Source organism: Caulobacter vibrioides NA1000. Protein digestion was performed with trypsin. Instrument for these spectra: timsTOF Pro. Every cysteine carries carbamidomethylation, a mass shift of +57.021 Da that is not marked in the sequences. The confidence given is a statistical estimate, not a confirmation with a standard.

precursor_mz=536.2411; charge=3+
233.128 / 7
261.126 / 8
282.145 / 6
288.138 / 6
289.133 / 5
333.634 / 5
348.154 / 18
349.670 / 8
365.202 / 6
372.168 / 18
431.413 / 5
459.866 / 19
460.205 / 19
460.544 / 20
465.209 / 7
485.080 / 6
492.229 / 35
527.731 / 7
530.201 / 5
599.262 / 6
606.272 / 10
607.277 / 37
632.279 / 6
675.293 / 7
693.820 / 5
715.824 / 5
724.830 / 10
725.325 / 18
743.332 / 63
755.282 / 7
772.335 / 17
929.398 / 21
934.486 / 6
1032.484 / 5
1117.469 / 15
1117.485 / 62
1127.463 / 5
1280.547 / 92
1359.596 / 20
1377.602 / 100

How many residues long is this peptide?
The peptide has 14 residues.

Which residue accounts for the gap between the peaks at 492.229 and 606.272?
A residue mass of 114.043, that of asparagine (N), matches the observed gap of 114.043.

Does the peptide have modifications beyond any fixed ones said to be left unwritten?
Nope.

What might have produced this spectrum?
SAAPYSTWHNGMER - very high

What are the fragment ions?
1377.60 is y11 | 1280.55 is y10 | 743.33 is y6 | 1117.49 is y9 | 492.23 is y4 | 929.40 is y7 | 1359.60 is y11-H2O | 725.33 is y6-H2O | 372.17 is y6(2+) | 606.27 is y5 | 724.83 is y12(2+) | 261.13 is int PY | 465.21 is y7(2+) | 233.13 is int PY-CO | 288.14 is int TW | 632.28 is y10-NH3(2+) | 715.82 is y12-H2O(2+)

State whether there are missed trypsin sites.
Zero missed sites.

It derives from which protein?
M14 peptidase-family protein (CCNA_01036, A0A0H3C6B8), residues 325 to 338.

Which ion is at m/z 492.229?
For m/z 492.229, the assignment is y4: the last 4 residues (GMER), charge 1+.

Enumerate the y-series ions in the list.
y4, y5, y6, y7, y9, y10, y11 and y12.